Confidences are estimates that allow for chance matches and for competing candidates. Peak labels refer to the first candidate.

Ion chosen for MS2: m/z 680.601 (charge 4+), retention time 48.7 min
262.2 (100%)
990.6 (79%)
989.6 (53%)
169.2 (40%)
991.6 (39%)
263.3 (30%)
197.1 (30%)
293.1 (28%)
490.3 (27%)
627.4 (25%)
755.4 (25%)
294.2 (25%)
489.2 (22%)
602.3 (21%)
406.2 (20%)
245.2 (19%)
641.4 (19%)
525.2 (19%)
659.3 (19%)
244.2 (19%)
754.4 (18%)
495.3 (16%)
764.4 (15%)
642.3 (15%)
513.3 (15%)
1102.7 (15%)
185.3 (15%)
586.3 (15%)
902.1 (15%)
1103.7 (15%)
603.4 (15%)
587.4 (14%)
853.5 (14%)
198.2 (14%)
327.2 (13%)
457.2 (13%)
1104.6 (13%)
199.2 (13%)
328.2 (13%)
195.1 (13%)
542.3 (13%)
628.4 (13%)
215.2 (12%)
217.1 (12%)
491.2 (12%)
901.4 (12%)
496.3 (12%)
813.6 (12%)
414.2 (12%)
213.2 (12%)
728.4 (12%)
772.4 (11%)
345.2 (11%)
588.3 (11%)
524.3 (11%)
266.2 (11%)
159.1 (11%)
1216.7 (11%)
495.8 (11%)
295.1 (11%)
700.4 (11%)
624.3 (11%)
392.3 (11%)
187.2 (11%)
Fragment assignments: 262.2: y(2) | 490.3: y(4) | 627.4: y(5) | 764.4: y(6) | 989.6: y(8) | 495.3: y(8) 2+ | 1102.7: y(9) | 244.2: b(2) | 345.2: b(3) | 659.3: b(6) | 772.4: b(7) | 245.2: y(2)-NH3 | 327.2: b(3)-H2O | 542.3: b(5)-H2O | 641.4: b(6)-H2O | 755.4: b(7)-NH3 | 754.4: y(12) 2+ or b(7)-H2O | 901.4: b(8)-H2O or y(15) 2+ | 628.4: y(5) isotope
Shortlist:
  QDTQSVIFPPVYEILPQHHLDSR: 99%
PTMs: none | Explained intensity: 36% | Cleavages seen: 10 of 22 | Source protein: Hexamerin 110 (Hex110, A0A7M6UMR7) | Residues: 148-170

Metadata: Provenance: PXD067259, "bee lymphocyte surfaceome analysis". The sample comes from Apis mellifera. Hemolymph hemocytes pelleted, washed with EDTA-DPBS or EDTA-ABC, cell-surface shaving with trypsin 1 h at 37°C, supernatant further digested 16 h, Omix tip cleanup; nano LC (uPAC column) on Orbitrap Exploris 240, 60 min DDA shotgun. Experimental condition: material: hemocytes; extract: cell-surface tryptic shaving peptides. Digestion enzyme: trypsin. Acquired on Orbitrap Exploris 240 with HCD. Expect fragment mass errors of up to 0.5 m/z.